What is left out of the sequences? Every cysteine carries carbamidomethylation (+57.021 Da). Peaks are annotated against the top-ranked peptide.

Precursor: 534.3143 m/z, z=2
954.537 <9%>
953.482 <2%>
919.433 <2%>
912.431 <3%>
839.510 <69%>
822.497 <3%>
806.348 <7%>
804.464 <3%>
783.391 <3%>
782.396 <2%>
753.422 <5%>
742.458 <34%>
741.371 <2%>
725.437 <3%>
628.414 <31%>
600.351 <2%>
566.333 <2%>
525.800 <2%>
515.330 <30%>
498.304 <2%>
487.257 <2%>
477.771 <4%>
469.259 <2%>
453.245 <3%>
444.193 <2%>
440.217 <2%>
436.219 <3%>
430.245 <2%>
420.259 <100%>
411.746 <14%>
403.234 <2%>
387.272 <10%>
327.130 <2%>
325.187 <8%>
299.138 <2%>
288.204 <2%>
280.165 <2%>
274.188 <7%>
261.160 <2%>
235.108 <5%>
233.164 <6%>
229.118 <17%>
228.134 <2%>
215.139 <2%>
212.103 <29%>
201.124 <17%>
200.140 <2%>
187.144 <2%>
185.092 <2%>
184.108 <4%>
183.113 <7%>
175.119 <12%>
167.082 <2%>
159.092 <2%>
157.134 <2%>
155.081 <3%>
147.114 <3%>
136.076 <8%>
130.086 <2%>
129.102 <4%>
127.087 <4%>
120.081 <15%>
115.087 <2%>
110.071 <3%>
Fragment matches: 175.119: y1; 274.188: y2; 387.272: y3; 515.330: y4; 628.414: y5; 742.458: y6; 839.510: y7; 420.259: y7^2; 954.537: y8; 477.771: y8^2; 229.118: b2; 440.217: b4; 498.304: y4-17; 725.437: y6-17; 411.746: y7-17^2; 469.259: y8-17^2; 201.124: a2; 525.800: p-17^2; 184.108: internal PN-28; 200.140: internal NI-28; 212.103: internal PN; 228.134: internal NI; 325.187: internal PNI; 327.130: internal DPN; 453.245: internal PNIQ; 566.333: internal PNIQI
Ranking:
* IDPNIQIVR (prob. 99%)
Elemental formula: C47H82N14O14
Monoisotopic mass: 1066.6135 Da
Matched intensity: 77%
Backbone bonds with an ion: 8 of 8
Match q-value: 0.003
Neutral mass: 1066.614 Da
Peptide ends: one end was not made by the enzyme

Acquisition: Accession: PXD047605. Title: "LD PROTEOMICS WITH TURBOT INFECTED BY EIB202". In terms of species, the sample is from Scophthalmus maximus. Recorded for this sample: material: liver lipid droplets; time: 48 hours post-injection; treatment: PBS injection (control). Enzyme used for proteolysis: trypsin. The mass spectrometer used was Q Exactive HF, with HCD as the fragmentation method.